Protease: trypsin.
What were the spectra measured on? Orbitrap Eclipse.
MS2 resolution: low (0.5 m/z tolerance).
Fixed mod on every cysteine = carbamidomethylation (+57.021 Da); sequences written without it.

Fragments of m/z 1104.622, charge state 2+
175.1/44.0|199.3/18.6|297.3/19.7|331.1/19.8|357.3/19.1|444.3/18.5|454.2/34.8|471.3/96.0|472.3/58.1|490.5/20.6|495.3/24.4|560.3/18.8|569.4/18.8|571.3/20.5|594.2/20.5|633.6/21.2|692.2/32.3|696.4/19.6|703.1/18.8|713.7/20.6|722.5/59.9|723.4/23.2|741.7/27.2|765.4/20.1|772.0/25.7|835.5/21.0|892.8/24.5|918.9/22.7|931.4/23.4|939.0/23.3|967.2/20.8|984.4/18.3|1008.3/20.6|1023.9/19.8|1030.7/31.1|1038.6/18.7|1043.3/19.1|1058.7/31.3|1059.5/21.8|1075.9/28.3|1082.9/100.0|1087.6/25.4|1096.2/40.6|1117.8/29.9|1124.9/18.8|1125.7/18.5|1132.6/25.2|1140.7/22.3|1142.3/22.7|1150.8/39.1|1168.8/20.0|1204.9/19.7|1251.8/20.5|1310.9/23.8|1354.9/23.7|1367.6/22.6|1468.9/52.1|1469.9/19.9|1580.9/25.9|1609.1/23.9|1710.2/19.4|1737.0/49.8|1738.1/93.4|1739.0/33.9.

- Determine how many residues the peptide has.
  Length: 20 residues.

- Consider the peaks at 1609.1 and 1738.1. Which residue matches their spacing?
  Measured gap 129.0 versus residue mass 129.0: a match to glutamate (E).

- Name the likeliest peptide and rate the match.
  - ALMRPVAAFTPQVLIEPAQR, 0.99

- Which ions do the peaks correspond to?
  175.1 (y1), 471.3 (y4), 1150.8 (y10), 1251.8 (y11), 1737.0 (y16), 569.4 (b5), 1058.7 (b10), 692.2 (b13²⁺), 1609.1 (b15), 1738.1 (b16), 357.3 (y3-NH3), 696.4 (y6-NH3), 722.5 (b7-NH3), 444.3 (a4), 454.2 (b4-H2O or y4-NH3), 723.4 (b7-NH3 iso1), 1059.5 (b10 iso1), 1739.0 (b16 iso1)

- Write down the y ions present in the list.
  y1, y4, y10, y11 and y16.

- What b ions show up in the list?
  b5, b10, b13, b15 and b16.